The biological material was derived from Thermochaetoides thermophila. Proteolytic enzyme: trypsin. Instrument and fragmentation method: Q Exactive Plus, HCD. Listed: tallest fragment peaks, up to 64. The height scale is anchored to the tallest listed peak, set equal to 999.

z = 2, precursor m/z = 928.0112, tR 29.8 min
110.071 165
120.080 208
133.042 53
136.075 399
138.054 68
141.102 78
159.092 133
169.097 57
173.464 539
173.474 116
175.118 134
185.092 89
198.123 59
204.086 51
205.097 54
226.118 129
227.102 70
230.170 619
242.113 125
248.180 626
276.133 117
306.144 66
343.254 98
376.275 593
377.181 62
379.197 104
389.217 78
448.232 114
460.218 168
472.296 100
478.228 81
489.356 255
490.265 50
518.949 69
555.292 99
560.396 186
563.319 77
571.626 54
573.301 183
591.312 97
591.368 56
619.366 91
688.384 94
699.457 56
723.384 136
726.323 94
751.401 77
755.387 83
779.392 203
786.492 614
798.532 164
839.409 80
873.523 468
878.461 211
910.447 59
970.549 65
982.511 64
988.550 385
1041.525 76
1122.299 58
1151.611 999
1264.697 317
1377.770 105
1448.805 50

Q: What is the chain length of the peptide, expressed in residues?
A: Number of residues: 15.

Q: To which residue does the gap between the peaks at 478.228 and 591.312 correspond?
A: A difference of 113.084 is observed; it matches leucine or isoleucine (L/I), residue mass 113.084.

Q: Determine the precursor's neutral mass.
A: First m/z − 1.00728, then × 2: 1854.008 Da.

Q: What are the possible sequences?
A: TTGFALIYDSPEALK[TMT6plex], probable, 90%

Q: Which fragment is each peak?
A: 120.080 (immonium F) | 136.075 (immonium Y) | 185.092 (b2-H2O) | 205.097 (internal GF) | 227.102 (internal PE) | 230.170 (cleaved tag) | 242.113 (b3-H2O) | 276.133 (internal GFA) | 306.144 (internal TGF) | 376.275 (y1) | 377.181 (internal TGFA) | 389.217 (internal GFAL) | 460.218 (b5-H2O) | 478.228 (b5) | 489.356 (y2) | 560.396 (y3) | 563.319 (a6) | 573.301 (b6-H2O) | 591.312 (b6) | 786.492 (y5) | 873.523 (y6) | 988.550 (y7) | 1151.611 (y8) | 1264.697 (y9) | 1377.770 (y10) | 1448.805 (y11)

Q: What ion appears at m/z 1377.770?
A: That's y10 at m/z 1377.770, in other words the last 10 residues (LIYDSPEALK), charge 1+.

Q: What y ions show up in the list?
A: y1, y2, y3, y5, y6, y7, y8, y9, y10 and y11.

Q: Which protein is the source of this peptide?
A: Small ribosomal subunit protein eS24 (CTHT_0041970.2, P0CU28, Chaetomium thermophilum), residues 72 to 86.

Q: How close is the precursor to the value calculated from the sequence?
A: The deviation from the calculated m/z of 928.0062 is +5.4 ppm.